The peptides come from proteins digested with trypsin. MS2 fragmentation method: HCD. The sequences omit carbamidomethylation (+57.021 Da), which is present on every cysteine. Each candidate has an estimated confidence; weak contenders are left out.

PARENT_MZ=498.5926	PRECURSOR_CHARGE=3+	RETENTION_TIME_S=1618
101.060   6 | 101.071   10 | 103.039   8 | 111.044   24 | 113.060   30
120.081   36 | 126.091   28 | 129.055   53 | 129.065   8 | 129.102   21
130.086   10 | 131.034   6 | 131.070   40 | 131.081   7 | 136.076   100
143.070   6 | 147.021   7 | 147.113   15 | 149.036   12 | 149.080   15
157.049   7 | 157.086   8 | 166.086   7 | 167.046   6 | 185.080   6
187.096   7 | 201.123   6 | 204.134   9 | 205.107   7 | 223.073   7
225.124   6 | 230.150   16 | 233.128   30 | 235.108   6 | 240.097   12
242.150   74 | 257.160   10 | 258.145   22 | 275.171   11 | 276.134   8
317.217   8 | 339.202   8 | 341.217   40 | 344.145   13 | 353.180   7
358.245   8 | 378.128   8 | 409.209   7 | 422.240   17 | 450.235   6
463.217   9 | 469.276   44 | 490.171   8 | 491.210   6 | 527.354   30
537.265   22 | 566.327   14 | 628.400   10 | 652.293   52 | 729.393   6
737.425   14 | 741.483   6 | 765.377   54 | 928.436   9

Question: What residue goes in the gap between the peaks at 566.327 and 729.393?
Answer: The observed gap, 163.066, agrees with the residue mass of tyrosine (Y), 163.063.

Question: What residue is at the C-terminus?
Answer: Lysine [K].

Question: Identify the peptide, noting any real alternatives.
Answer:
1. [Acetyl]-AKVQPYLDDFQK (0.99)

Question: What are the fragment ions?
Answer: {"Q immonium": 101.071, "F immonium": 120.081, "y1-H2O": 129.102, "y1-NH3": 130.086, "Y immonium": 136.076, "y1": 147.113, "b2-NH3": 225.124, "b2": 242.150, "y2-H2O": 257.160, "y2-NH3": 258.145, "y2": 275.171, "int FQ": 276.134, "b3": 341.217, "int LDD": 344.145, "int DDF": 378.128, "y3": 422.240, "b4": 469.276, "int LDDF": 491.210, "y4": 537.265, "b5": 566.327, "y5": 652.293, "b6": 729.393, "y6": 765.377, "y7": 928.436}